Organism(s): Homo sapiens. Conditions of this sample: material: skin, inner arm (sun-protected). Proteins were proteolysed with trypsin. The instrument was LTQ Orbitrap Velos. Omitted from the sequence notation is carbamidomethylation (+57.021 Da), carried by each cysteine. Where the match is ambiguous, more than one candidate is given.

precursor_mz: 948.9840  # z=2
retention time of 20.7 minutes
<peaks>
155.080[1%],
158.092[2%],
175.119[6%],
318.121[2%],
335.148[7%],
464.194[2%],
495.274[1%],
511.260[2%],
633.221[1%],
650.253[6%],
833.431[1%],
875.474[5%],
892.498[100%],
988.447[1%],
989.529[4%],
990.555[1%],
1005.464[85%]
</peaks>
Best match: no confident match
Neutral mass: 1895.953 Da